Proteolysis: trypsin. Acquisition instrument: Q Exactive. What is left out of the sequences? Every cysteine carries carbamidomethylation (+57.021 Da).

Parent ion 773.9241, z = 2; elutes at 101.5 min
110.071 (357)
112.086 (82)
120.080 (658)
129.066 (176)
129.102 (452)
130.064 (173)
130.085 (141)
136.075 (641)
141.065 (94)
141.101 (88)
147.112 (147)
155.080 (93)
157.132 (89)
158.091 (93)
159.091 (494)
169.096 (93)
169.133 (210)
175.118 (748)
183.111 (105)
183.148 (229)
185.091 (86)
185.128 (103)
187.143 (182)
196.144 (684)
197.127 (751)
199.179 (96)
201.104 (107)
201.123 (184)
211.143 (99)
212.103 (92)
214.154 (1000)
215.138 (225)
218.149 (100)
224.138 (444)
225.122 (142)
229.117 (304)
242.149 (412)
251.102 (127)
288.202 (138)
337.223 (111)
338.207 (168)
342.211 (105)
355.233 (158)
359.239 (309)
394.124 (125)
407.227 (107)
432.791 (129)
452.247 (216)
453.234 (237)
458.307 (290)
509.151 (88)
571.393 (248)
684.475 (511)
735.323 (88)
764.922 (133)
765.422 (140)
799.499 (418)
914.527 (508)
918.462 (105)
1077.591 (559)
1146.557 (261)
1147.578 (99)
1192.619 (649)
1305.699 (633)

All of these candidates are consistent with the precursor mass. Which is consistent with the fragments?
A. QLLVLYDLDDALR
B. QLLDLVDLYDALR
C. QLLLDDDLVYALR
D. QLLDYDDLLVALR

Result: D, QLLDYDDLLVALR. b and y ions matched in the spectrum: 7 for A, 8 for B, 7 for C and 13 for D.

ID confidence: 99%
Peak assignments:
- imm R-17, 112.086
- imm Y, 136.075
- int AL-28, 157.132
- y1-17, 158.091
- y1, 175.118
- int AL, 185.128
- int LD-28, 201.123
- a2, 214.154
- b2-18, 224.138
- b2-17, 225.122
- int LD, 229.117
- b2, 242.149
- y2, 288.202
- b3-18, 337.223
- b3-17, 338.207
- y3-17, 342.211
- b3, 355.233
- y3, 359.239
- int DYD, 394.124
- b4-18, 452.247
- b4-17, 453.234
- y4, 458.307
- int DYDD, 509.151
- y5, 571.393
- y6, 684.475
- precursor-18^2, 764.922
- precursor-18^2 13C, 765.422
- y7, 799.499
- y8, 914.527
- y9, 1077.591
- y10, 1192.619
- y11, 1305.699